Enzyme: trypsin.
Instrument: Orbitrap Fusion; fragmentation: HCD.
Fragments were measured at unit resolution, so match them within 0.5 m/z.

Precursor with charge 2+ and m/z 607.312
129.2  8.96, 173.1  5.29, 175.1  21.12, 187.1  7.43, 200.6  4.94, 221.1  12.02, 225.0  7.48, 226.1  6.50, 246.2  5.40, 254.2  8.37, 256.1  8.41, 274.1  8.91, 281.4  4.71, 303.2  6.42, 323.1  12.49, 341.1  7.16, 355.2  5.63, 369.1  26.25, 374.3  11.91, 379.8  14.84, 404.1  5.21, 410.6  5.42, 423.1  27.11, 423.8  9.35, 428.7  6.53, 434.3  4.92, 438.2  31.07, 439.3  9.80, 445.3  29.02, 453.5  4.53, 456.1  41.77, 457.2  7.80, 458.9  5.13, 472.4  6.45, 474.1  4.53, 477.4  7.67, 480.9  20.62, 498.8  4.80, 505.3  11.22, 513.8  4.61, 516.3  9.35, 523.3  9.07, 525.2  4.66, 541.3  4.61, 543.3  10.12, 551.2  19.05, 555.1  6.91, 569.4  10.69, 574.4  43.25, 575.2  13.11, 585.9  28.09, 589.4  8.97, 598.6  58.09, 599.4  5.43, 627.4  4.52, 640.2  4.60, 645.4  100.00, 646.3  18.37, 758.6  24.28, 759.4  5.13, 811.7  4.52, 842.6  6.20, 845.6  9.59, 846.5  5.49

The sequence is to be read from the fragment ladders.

For the precursor at m/z 607.312 in charge state 2+, the neutral mass is 1212.609 Da.

Stepping through the y ions from the C-terminus, beginning from water plus a proton (19.018):
y1 175.1: +156.1 = R
y2 303.2: +128.1 = K/Q
y3 374.3: +71.1 = A
y4 445.3: +71.0 = A
y5 574.4: +129.1 = E
y6 645.4: +71.0 = A
y7 758.6: +113.2 = L/I
y8 845.6: +87.0 = S
From the end of the y ladder to the whole peptide (MH+): 368.0 = a stretch that the mass alone does not identify

Take a proton (1.007) as the start and read the b series from the N-terminus:
b? 254.2: +253.2 = possibly P + R
b? 369.1: +114.9 = D
b? 456.1: +87.0 = S
b? 569.4: +113.3 = L/I
b? 640.2: +70.8 = A

The steps fix (253.2 Da)DSLAEAA(K/Q)R, where a mass stands for residues that they leave open. Read L as L or I.

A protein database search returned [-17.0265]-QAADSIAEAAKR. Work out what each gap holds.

253.2: [-17.0265]-QAA, 253.106 by calculation
The peptide's calculated mass is 1212.610 Da.

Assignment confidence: secure, 99%
Peak annotations: 175.1 [y1], 254.2 [b3], 303.2 [y2], 341.1 [a4], 369.1 [b4], 374.3 [y3], 379.8 [y7++], 438.2 [b5-H2O], 445.3 [y4], 456.1 [b5], 457.2 [b5 iso1], 480.9 [y9++], 516.3 [y10++], 541.3 [a6], 551.2 [b6-H2O], 569.4 [b6], 574.4 [y5], 598.6 [prec-H2O++], 627.4 [y6-H2O], 640.2 [b7], 645.4 [y6], 646.3 [y6 iso1], 758.6 [y7], 759.4 [y7 iso1], 845.6 [y8], 846.5 [y8 iso1]